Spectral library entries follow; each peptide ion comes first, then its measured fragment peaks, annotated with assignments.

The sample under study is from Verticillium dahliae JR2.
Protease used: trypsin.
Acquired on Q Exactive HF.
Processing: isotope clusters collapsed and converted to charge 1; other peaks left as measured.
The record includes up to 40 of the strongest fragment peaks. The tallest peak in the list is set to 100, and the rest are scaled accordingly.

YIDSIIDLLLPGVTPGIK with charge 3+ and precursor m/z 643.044
<peaks>
933.495 [7] = b(8)
915.484 [5] = b(8)-H2O
881.547 [5] = y(9)
820.409 [16] = b(7)
802.399 [6] = b(7)-H2O
770.450 [5]
768.462 [100] = y(8)
750.455 [2] = y(8)-H2O
687.368 [4] = b(6)-H2O
671.410 [18] = y(7)
657.345 [5]
639.332 [2]
622.357 [5]
618.351 [4]
614.387 [3] = y(6)
592.297 [6] = b(5)
574.287 [6] = b(5)-H2O
524.305 [5]
515.318 [7] = y(5)
505.264 [4]
479.214 [4] = b(4)
461.203 [4] = b(4)-H2O
455.286 [3] = int IIDL
429.235 [4] = int IDSI
414.271 [39] = y(4)
411.223 [6]
392.181 [5] = b(3)
355.198 [4] = int PGVT
342.202 [5] = int IID
337.187 [3]
316.152 [3] = int IDS
298.140 [4] = int IDS-H2O
277.154 [4] = b(2)
268.165 [3] = int LPG
254.150 [3] = int PGV
249.160 [10] = a(2)
155.082 [7] = int PG
147.113 [3] = y(1)
136.076 [7] = Y immonium
133.086 [3]
</peaks>
Match probability: 0.99

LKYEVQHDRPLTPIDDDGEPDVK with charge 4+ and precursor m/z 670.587
<peaks>
2437.149 [9]
1920.975 [5] = b(16)
1806.954 [7]
1690.912 [7] = b(14)
1577.840 [6] = b(13)
1564.777 [12]
1480.794 [100] = b(12)
1462.779 [94] = b(12)-H2O
1452.785 [8]
1436.766 [67]
1379.748 [12] = b(11)
1367.709 [7]
1340.653 [8]
1336.679 [8]
1239.612 [15]
1221.597 [11]
1199.533 [10] = y(11)
1195.590 [7]
1169.618 [7] = b(9)
1102.495 [8] = y(10)
1047.535 [6]
989.407 [60] = y(9)
971.392 [8] = y(9)-H2O
903.488 [6] = b(15) 2+
874.381 [24] = y(8)
759.352 [25] = y(7)
754.051 [5]
676.377 [6]
644.327 [32] = y(6)
611.308 [6]
532.154 [6]
458.261 [65] = y(4)
441.197 [5] = int PIDD
326.171 [10] = int PID
312.155 [10] = int PDV
293.114 [8] = int YE
246.182 [34] = y(2)
242.187 [11] = b(2)
231.062 [6] = int DD
213.088 [14] = int PD
</peaks>
Match probability: 0.99

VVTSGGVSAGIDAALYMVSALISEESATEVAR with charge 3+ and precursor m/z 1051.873
<peaks>
1692.838 [2] = y(16)
1592.796 [9] = b(17)
1561.778 [5]
1462.743 [33] = y(14)
1461.759 [42] = b(16)
1443.726 [4]
1375.703 [14] = y(13)
1304.668 [33] = y(12)
1298.698 [42] = b(15)
1280.693 [5] = b(15)-H2O
1191.585 [62] = y(11)
1185.610 [37] = b(14)
1173.564 [4] = y(11)-H2O
1114.569 [11] = b(13)
1078.500 [100] = y(10)
1060.485 [9] = y(10)-H2O
991.468 [40] = y(9)
973.456 [3] = y(9)-H2O
928.500 [6] = b(11)
862.425 [34] = y(8)
846.434 [4]
844.414 [4] = y(8)-H2O
758.396 [6] = b(9)
740.387 [2] = b(9)-H2O
733.385 [32] = y(7)
646.350 [17] = y(6)
641.322 [4]
600.338 [15] = b(7)
582.323 [5] = b(7)-H2O
575.315 [21] = y(5)
501.267 [9] = b(6)
483.258 [3] = b(6)-H2O
474.267 [13] = y(4)
402.198 [4]
345.224 [12] = y(3)
300.137 [8]
295.113 [5] = int YM
272.158 [3] = int SAL
267.117 [2] = int YM-CO
246.156 [16] = y(2)
</peaks>
Match probability: 0.99